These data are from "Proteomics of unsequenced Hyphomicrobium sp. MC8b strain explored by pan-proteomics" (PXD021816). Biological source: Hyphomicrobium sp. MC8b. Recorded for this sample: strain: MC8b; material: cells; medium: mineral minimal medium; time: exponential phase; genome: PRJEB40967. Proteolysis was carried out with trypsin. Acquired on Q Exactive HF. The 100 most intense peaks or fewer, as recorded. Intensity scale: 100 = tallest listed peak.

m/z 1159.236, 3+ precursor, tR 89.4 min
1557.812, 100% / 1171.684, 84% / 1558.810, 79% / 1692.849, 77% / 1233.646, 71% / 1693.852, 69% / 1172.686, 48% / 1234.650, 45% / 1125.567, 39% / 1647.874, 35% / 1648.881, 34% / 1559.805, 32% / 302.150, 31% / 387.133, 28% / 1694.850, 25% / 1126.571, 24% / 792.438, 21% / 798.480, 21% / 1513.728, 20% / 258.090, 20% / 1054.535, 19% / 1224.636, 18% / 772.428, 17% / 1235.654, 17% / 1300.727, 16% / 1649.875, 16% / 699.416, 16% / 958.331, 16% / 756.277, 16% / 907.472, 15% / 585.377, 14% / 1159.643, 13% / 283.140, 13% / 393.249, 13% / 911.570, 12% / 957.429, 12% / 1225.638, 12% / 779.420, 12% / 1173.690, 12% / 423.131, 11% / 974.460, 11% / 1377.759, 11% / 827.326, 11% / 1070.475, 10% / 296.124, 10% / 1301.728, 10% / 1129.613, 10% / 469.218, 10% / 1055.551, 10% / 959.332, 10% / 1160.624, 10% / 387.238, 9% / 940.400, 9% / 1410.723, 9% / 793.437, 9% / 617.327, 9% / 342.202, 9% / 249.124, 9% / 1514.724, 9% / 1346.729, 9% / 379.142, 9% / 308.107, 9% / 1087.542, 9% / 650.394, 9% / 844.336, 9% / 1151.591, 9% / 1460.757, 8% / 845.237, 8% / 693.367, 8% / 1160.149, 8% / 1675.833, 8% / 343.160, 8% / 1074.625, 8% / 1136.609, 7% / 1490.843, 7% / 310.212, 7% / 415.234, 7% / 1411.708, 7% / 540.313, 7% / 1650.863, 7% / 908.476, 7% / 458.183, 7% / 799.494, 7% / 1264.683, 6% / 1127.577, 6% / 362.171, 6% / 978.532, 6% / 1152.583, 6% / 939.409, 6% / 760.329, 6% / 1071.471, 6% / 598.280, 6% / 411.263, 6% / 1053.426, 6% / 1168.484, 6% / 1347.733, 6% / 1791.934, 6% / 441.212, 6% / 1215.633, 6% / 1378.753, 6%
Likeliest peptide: FC(cam)DC(cam)FDIPIVTFVDVPGFLPGTAQEYGGLIK
Probability correct: 90%
Lower-ranked matches: none close
Elemental formula: C162H239N35O46S2 | Theoretical neutral mass: 3474.6880 Da | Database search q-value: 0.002
Annotated peaks:
mz,ion
308.107,b2+
423.131,b3+
617.327,y12++
650.394,y6+
779.420,y7+
907.472,y8+
908.476,y8+ M+1
958.331,b7+
959.332,b7+ M+1
978.532,y9+
1136.609,y11+
1168.484,b9+
1215.633,y12-H2O+
1233.646,y12+
1234.650,y12+ M+1
1235.654,y12+ M+2
1346.729,y13+
1347.733,y13+ M+1
1647.874,y16+
1648.881,y16+ M+1
1649.875,y16+ M+2